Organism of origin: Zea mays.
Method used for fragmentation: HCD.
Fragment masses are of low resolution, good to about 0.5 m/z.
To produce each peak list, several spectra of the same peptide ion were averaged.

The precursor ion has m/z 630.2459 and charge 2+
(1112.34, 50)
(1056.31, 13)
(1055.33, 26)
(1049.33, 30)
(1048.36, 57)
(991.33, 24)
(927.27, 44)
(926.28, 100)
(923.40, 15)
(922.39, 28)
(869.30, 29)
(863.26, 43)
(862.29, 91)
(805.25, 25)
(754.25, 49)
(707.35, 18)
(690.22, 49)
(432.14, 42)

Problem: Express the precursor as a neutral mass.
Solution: The value is 1258.477 Da, the product of (m/z − 1.00728) and 2.

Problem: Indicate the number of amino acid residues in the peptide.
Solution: 11 amino acid residues.

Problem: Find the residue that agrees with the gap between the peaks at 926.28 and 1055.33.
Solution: gap=129.05; residue=glutamate (E); residue mass=129.04

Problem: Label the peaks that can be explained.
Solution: y_6 = 754.25, y_7 +D = 869.30, y_8 +G = 926.28, y_9 +E = 1055.33, y_10 +G = 1112.34, y_8 iso1 = 927.27, y_9 iso1 = 1056.31

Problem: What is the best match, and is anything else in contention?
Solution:
1. FGEGDEESM(ox)SR (almost certain)

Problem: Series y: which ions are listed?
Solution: y6, y7, y8, y9 and y10.

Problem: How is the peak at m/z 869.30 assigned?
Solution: The signal at m/z 869.30 is annotated y_7: the last 7 residues (DEESMSR), charge 1+.

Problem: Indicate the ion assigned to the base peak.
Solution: m/z 926.28 corresponds to y_8, i.e. the last 8 residues (GDEESMSR), charge 1+.